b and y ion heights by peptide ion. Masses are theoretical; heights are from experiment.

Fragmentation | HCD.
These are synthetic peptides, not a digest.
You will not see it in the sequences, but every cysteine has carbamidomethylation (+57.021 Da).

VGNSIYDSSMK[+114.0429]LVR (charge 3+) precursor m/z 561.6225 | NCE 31
1. 136.0737 -- 420 immonium Y
2. 157.0972 -- 420 b2
3. 175.1190 -- 460 y1
4. 271.1401 -- 270 b3
5. 274.1874 -- 300 y2
6. 315.2083 -- 150 y4^2
7. 358.1721 -- 140 b4
8. 380.7285 -- 110 y5^2
9. 387.2714 -- 430 y3
10. 467.7606 -- 300 y7^2
11. 525.2740 -- 150 y8^2
12. 606.8057 -- 679 y9^2
13. 629.4093 -- 609 y4
14. 663.3477 -- 280 y10^2
15. 706.8638 -- 150 y11^2
16. 760.4498 -- 310 y5
17. 763.8852 -- 150 y12^2
18. 792.3959 -- 360 y13^2
19. 847.4818 -- 360 y6
20. 934.5139 -- 579 y7
21. 1049.5408 -- 749 y8
22. 1212.6041 -- 999 y9

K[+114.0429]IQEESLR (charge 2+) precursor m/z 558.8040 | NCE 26
1. 175.1190 -- 60 y1
2. 288.2030 -- 20 y2
3. 356.2292 -- 250 b2
4. 375.2350 -- 100 y3
5. 484.2878 -- 100 b3
6. 504.2776 -- 110 y4
7. 613.3304 -- 40 b4
8. 633.3203 -- 270 y5
9. 742.3730 -- 40 b5
10. 761.3788 -- 999 y6
11. 829.4050 -- 20 b6
12. 874.4629 -- 160 y7
13. 942.4891 -- 20 b7

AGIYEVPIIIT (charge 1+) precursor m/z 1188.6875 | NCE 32
1. 233.1496 -- 50 y2
2. 242.1499 -- 250 b3
3. 346.2336 -- 140 y3
4. 405.2133 -- 230 b4
5. 459.3177 -- 10 y4
6. 534.2559 -- 969 b5
7. 556.3705 -- 999 y5
8. 633.3243 -- 589 b6
9. 655.4389 -- 80 y6
10. 730.3770 -- 170 b7
11. 843.4611 -- 160 b8
12. 956.5452 -- 110 b9
13. 1069.6292 -- 20 b10

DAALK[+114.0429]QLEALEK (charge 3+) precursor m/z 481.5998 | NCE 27
1. 147.1128 -- 509 y1
2. 187.0713 -- 939 b2
3. 258.1085 -- 569 b3
4. 276.1554 -- 180 y2
5. 307.1689 -- 100 b5^2
6. 371.1925 -- 450 b4
7. 389.2395 -- 170 y3
8. 460.2766 -- 799 y4
9. 536.8035 -- 889 y8^2
10. 589.3192 -- 999 y5
11. 593.3455 -- 649 y9^2
12. 613.3304 -- 170 b5
13. 628.8641 -- 919 y10^2
14. 664.3826 -- 210 y11^2
15. 702.4033 -- 979 y6
16. 741.3890 -- 210 b6
17. 830.4618 -- 480 y7
18. 1072.5997 -- 130 y8

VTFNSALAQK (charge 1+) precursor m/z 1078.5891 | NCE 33
1. 147.1128 -- 150 y1
2. 201.1234 -- 110 b2
3. 275.1714 -- 320 y2
4. 346.2085 -- 919 y3
5. 459.2926 -- 999 y4
6. 462.2347 -- 170 b4
7. 530.3297 -- 420 y5
8. 549.2667 -- 200 b5
9. 617.3617 -- 440 y6
10. 620.3038 -- 490 b6
11. 731.4046 -- 270 y7
12. 733.3879 -- 320 b7
13. 804.4250 -- 200 b8
14. 878.4730 -- 320 y8
15. 932.4836 -- 100 b9
16. 979.5208 -- 130 y9

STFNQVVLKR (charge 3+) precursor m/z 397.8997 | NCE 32
1. 175.1190 -- 420 y1
2. 189.0870 -- 270 b2
3. 208.6526 -- 30 y3^2
4. 258.1868 -- 50 y4^2
5. 303.2139 -- 180 y2
6. 307.7210 -- 20 y5^2
7. 371.7503 -- 60 y6^2
8. 416.2980 -- 500 y3
9. 428.7718 -- 300 y7^2
10. 502.3060 -- 160 y8^2
11. 515.3664 -- 999 y4
12. 578.2569 -- 20 b5
13. 614.4348 -- 779 y5
14. 742.4934 -- 450 y6
15. 856.5363 -- 240 y7

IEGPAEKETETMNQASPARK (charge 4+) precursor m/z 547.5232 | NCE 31
1. 147.1128 -- 120 y1
2. 236.1555 -- 120 y4^2
3. 243.1339 -- 669 b2
4. 279.6715 -- 110 y5^2
5. 300.1554 -- 110 b3
6. 315.1901 -- 30 y6^2
7. 379.2194 -- 60 y7^2
8. 436.2408 -- 170 y8^2
9. 471.3038 -- 739 y4
10. 488.2367 -- 30 y13^3
11. 501.7611 -- 80 y9^2
12. 542.7615 -- 60 b10^2
13. 552.2849 -- 150 y10^2
14. 558.3358 -- 999 y5
15. 593.2853 -- 120 b11^2
16. 597.2878 -- 60 b6
17. 597.6282 -- 40 y16^3
18. 616.8062 -- 40 y11^2
19. 629.3729 -- 909 y6
20. 629.9791 -- 170 y17^3
21. 648.9863 -- 999 y18^3
22. 658.8055 -- 210 b12^2
23. 667.3301 -- 150 y12^2
24. 680.9933 -- 50 b19^3
25. 692.0005 -- 400 y19^3
26. 731.8514 -- 140 y13^2
27. 757.4315 -- 320 y7
28. 779.8563 -- 50 b14^2
29. 795.8989 -- 150 y14^2
30. 860.4202 -- 100 y15^2
31. 871.4744 -- 320 y8
32. 895.9387 -- 90 y16^2
33. 944.4651 -- 90 y17^2
34. 1002.5150 -- 40 y9
35. 1185.5634 -- 40 b11

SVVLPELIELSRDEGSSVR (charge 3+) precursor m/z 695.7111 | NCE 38
1. 175.1190 -- 240 y1
2. 187.1077 -- 629 b2
3. 274.1874 -- 10 y2
4. 286.1761 -- 370 b3
5. 361.2194 -- 10 y3
6. 496.7414 -- 20 y9^2
7. 505.2729 -- 80 y5
8. 553.2834 -- 80 y10^2
9. 617.8047 -- 60 y11^2
10. 634.3155 -- 140 y6
11. 674.3468 -- 100 y12^2
12. 730.8888 -- 280 y13^2
13. 749.3424 -- 50 y7
14. 795.4101 -- 130 y14^2
15. 843.9365 -- 999 y15^2
16. 900.4785 -- 210 y16^2
17. 950.0128 -- 250 y17^2

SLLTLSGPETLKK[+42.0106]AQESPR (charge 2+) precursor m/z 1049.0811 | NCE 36
1. 175.1190 -- 80 y1
2. 201.1234 -- 999 b2
3. 272.1717 -- 80 y2
4. 314.2074 -- 350 b3
5. 359.2037 -- 460 y3
6. 415.2551 -- 340 b4
7. 616.3049 -- 200 y5
8. 687.3420 -- 509 y6
9. 713.3884 -- 210 y12^2
10. 741.8992 -- 260 y13^2
11. 785.4152 -- 320 y14^2
12. 841.9572 -- 90 y15^2
13. 857.4476 -- 639 y7
14. 892.4811 -- 150 y16^2
15. 985.5425 -- 519 y8
16. 1098.6266 -- 340 y9
17. 1199.6743 -- 360 y10
18. 1328.7168 -- 70 y11
19. 1425.7697 -- 659 y12
20. 1482.7911 -- 749 y13
21. 1569.8231 -- 939 y14
22. 1682.9072 -- 280 y15
23. 1783.9548 -- 70 y16